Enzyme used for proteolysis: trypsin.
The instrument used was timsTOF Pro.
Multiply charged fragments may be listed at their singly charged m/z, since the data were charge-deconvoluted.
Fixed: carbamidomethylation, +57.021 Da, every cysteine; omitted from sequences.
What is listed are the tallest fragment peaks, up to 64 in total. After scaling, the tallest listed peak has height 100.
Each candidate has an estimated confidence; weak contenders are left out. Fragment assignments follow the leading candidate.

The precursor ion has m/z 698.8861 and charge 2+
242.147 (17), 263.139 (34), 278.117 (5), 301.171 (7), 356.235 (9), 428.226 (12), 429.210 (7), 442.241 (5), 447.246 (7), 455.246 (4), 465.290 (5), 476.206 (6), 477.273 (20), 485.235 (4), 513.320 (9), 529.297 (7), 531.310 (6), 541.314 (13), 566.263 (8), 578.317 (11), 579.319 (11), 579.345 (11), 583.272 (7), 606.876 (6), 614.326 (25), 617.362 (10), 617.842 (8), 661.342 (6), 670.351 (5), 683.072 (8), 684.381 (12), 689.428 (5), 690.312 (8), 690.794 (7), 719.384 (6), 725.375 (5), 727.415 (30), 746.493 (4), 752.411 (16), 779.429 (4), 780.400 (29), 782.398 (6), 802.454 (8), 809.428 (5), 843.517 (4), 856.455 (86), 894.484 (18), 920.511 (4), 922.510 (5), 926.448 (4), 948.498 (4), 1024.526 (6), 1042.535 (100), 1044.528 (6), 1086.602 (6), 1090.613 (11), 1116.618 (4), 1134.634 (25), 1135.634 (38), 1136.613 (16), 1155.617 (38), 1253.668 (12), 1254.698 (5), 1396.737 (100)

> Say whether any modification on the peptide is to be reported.
Yes, specifically hydroxyisobutyrylation on K9.

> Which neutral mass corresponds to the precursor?
(m/z − 1.00728) × 2 = 1395.758 Da.

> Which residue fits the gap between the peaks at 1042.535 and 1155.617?
A gap of 113.082 fits leucine or isoleucine (L/I), residue mass 113.084.

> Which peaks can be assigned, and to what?
263.139 = y2 +PF; 477.273 = y3 +K(+86.04); 614.326 = y4 +H; 727.415 = y5 +L; 856.455 = y6 +E; 1042.535 = y7 +W; 1155.617 = y8 +L; 578.317 = y8^2; 1254.698 = y9 +V; 242.147 = b3 +AAV; 541.314 = b5 +LW; 670.351 = b6 +E; 920.511 = b8 +LH; 1134.634 = b9 +K(+86.04); 1024.526 = y7-H2O; 1116.618 = b9-H2O; 513.320 = a5; 429.210 = int. LWE

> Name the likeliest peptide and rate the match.
1) AAVLWELHK(+86.04)PF (high)